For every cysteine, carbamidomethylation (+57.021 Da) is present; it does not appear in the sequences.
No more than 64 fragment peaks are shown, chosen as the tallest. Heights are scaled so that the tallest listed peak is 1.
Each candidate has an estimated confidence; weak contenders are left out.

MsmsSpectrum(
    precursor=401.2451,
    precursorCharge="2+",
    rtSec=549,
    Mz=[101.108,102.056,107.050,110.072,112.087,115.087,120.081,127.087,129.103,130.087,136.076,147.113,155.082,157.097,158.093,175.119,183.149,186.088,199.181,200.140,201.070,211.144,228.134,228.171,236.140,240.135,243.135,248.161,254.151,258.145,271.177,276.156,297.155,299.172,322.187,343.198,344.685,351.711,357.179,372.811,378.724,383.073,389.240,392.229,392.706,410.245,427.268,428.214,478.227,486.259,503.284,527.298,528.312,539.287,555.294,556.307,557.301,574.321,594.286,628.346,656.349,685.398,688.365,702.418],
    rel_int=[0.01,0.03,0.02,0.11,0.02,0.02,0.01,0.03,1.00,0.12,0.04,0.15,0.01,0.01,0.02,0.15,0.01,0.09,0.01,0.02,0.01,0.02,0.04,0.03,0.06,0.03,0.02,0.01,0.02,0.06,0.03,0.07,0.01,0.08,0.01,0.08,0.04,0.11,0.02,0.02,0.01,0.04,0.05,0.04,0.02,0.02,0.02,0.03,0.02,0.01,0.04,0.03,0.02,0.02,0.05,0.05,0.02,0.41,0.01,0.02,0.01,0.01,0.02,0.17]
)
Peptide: VKANLEK
Probability: 0.99
Close rivals: none
Mods: none
Elemental formula: C35H64N10O11
Precursor error: +0.1 ppm
Share of listed intensity explained: 67%
Backbone bonds with an ion: 6 of 6
Organism: Homo sapiens
Precursor neutral mass: 800.476 Da
Residues the ladder does not order: none
Marked peaks: y(1) 147.113, y(2) 276.156, y(3) 389.240, y(4) 503.284, y(5) 574.321, y(6) 702.418, y(6) 2+ 351.711, b(2) 228.171, y(1)-H2O 129.103, y(1)-NH3 130.087, y(2)-H2O 258.145, y(4)-NH3 486.259, y(5)-H2O 556.307, y(6)-NH3 2+ 343.198, b(2)-NH3 211.144, ANL internal 299.172, NLE internal 357.179, KANL internal 427.268, ANLE internal 428.214, Imm-K 101.108, Imm-E 102.056

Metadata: The study covers Homo sapiens and Mus musculus. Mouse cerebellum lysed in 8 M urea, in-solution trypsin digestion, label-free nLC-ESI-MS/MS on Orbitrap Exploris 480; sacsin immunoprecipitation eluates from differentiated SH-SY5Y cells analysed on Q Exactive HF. Experimental condition: strain: SH-SY5Y; material: SH-SY5Y cells differentiated into neurons; genotype: wild type; treatment: anti-sacsin immunoprecipitation; extract: sacsin immunoprecipitation eluate; method: Q Exactive HF. Protein digestion was performed with trypsin. Fragmentation by HCD.